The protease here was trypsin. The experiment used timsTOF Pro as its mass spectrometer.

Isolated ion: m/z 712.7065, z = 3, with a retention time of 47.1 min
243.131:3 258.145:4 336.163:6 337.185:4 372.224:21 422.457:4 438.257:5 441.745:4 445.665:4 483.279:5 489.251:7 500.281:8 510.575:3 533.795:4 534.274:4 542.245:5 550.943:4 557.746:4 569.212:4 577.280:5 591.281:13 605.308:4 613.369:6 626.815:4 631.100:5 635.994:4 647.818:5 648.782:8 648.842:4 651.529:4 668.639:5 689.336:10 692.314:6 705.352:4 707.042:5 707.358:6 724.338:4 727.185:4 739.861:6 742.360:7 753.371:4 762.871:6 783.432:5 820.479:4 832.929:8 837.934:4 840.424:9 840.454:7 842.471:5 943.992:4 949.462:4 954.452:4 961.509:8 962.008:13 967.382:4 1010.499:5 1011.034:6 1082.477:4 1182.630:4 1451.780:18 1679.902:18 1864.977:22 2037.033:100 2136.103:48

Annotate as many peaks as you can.
y3 = 372.22, y4 = 500.28, y5 = 613.37, y7 = 842.47, y11++ = 648.84, y13++ = 783.43, y14 = 1679.90, y14++ = 840.45, y16 = 1864.98, y17++ = 961.51, y18 = 2037.03, b8 = 840.42, b11++ = 591.28, b12++ = 647.82, y2-NH3 = 258.15, y9-H2O++ = 533.80, y18-NH3++ = 1010.50, b13-H2O++ = 689.34, b14-H2O++ = 753.37, precursor = 2136.10, y17++ isotope = 962.01

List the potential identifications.
1. VDGGQNLRPDEITQIQPQK (confidence 0.99)

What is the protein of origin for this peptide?
Integrin beta (LOC113045364, A0A6P6JPH0, Carassius auratus), residues 94 to 112 (not unique: other genes encoding it, 1).

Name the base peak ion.
You are looking at y18 at m/z 2037.033, which corresponds to the last 18 residues (DGGQNLRPDEITQIQPQK), charge 1+.

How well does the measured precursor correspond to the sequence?
The calculated m/z comes out at 712.7063, for an error of +0.3 ppm.

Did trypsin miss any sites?
There are none.